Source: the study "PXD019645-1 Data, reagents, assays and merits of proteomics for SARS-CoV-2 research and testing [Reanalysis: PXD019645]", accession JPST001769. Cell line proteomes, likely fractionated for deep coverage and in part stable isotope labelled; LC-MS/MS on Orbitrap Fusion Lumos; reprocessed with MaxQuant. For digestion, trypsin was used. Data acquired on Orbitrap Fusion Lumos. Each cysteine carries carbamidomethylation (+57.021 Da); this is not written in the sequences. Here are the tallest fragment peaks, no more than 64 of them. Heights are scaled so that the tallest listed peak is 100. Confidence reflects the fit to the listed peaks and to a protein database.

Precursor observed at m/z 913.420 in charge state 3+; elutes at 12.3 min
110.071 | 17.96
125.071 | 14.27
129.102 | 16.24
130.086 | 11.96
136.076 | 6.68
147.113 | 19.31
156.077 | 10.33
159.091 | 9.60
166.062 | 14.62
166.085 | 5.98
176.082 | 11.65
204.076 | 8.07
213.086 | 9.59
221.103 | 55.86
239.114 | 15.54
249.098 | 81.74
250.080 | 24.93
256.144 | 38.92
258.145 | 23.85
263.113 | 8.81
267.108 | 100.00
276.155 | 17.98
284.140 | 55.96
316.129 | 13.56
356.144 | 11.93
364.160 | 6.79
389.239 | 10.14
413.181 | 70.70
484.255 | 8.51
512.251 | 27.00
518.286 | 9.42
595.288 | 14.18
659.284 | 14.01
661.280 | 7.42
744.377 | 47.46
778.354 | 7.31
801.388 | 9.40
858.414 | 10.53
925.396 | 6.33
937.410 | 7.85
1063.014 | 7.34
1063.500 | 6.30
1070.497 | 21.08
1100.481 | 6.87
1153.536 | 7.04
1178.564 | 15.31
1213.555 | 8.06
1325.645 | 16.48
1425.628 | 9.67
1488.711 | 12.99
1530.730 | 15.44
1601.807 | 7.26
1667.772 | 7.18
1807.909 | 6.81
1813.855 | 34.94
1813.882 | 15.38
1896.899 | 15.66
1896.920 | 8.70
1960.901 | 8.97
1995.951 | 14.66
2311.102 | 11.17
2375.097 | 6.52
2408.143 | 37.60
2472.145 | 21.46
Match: EHPWEVM[Oxidation]PDLYFYRDPEEIEK
Probability: 99%
Not ruled out: none
Modifications: oxidation on M7; Calculated monoisotopic mass: 2737.2370 Da; Share of listed intensity explained: 72%; Precursor neutral mass: 2737.238 Da
Ion assignments:
ion	m/z
immonium H	110.07
y1-H2O	129.10
y1-NH3	130.09
immonium Y	136.08
y1	147.11
immonium W	159.09
int. PD	213.09
a2	239.11
b2-H2O	249.10
int. PW-CO	256.14
y2-H2O	258.15
b2	267.11
y2	276.16
int. PW	284.14
int. WE	316.13
int. PEE	356.14
b3	364.16
y3	389.24
int. PWE	413.18
int. PWEV	512.25
y4	518.29
int. PWEVM[Oxidation]	659.28
b5-H2O	661.28
y6	744.38
b6	778.35
y12 2+	801.39
b7	925.40
y9	1178.56
y10	1325.65
y11	1488.71
y12	1601.81
y14	1813.86
y15-CH4SO	1896.90
y15	1960.90
y18-CH4SO	2311.10
y18	2375.10
y19-CH4SO	2408.14
y19	2472.15